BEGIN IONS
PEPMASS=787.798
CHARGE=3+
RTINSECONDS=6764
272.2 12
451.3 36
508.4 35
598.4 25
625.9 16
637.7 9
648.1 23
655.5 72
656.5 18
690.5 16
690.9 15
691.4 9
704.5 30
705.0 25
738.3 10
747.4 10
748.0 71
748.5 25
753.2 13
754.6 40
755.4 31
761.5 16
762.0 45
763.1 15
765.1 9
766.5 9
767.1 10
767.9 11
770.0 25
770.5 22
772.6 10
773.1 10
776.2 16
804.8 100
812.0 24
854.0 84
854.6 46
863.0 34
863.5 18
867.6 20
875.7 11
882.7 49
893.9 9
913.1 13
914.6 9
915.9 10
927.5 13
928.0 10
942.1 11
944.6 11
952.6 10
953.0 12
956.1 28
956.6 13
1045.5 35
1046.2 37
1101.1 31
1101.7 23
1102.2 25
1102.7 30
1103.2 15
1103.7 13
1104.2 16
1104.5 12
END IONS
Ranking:
- (+304.21)-EK(+304.21)AEALEDLVGFK(+304.21) (confidence 0.99)
Molecular formula: C89[13C]21H180N18[15N]6O31
Theoretical neutral mass: 2360.3773 Da
Matched intensity: 36%
Cleavages seen: 7 of 12
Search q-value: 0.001
Organism: Homo sapiens
Order taken from the database: E1-L6
Ions assigned: 451.3: y1; 598.4: y2; 655.5: y3; 754.6: y4; 867.6: y5; 625.9: b6++; 690.5: b7++; 748.0: b8++; 804.8: b9++; 854.0: b10++; 882.7: b11++; 656.5: y3 iso1

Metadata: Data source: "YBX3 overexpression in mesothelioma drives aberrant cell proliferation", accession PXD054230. Organism: Homo sapiens. The study examines changes in RNA-binding proteins in malignant pleural mesothelioma using orthogonal organic phase separation (OOPS). Interfaces (RNA-bound proteins) and inputs (total proteome) of three patient-derived mesothelioma cell lines and healthy primary control cells grown under standard conditions were TMT-multiplexed and analysed, with each deposited result covering all cell lines. Conditions of this sample: material: cultured cells; extract: OOPS interface (RNA-bound proteins); mixed conditions: mesothelioma patient-derived cell lines 7T, 8T, 13T and healthy primary control cells. Digestion: trypsin. Note that the data were acquired on Orbitrap Fusion Lumos with CID fragmentation. Fragment m/z values are accurate only to about 0.5.